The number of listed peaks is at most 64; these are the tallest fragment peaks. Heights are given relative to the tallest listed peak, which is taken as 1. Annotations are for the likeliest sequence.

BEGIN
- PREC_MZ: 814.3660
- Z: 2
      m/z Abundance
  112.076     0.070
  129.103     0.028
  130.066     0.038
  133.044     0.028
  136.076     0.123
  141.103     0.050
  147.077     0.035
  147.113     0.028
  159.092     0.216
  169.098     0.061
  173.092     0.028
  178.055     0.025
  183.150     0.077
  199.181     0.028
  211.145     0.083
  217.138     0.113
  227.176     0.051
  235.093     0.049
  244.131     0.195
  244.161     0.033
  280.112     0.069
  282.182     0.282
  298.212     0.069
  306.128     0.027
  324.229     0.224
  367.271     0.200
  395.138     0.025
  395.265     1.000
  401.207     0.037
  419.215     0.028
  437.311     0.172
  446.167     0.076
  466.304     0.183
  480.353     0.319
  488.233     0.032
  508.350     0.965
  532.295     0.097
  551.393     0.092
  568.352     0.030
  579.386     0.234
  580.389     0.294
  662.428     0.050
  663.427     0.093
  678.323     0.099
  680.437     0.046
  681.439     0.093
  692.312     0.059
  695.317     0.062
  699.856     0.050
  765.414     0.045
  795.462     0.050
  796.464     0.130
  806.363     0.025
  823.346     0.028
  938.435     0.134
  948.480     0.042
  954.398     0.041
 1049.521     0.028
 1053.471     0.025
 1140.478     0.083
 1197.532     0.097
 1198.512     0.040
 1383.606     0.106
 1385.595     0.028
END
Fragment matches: 136.076 Y immonium, 147.077 y1, 159.092 W immonium, 217.138 a2, 244.131 y2, 488.233 b4, 678.323 y6, 692.312 y12²⁺, 938.435 y8, 1053.471 y9, 1140.478 y10, 1197.532 y11, 1383.606 y12
Proposed sequence: MLWGSDPYPHAEPQ (strong, 85%)
Elemental formula: C74H102N18O22S
Error: +2.3 ppm
Explained intensity: 18%
Cleavages seen: 8 of 13
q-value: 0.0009

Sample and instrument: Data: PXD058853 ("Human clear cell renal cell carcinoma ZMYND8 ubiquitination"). Sample species: Homo sapiens. Experimental condition: strain: HEK293T; material: cell lysate immunoprecipitate; genotype: overexpression of tagged ZMYND8, ubiquitin and SPOP. Digestion protease: trypsin. The data come from LTQ Orbitrap Elite. Note that fragments of known charge are reported as if singly charged.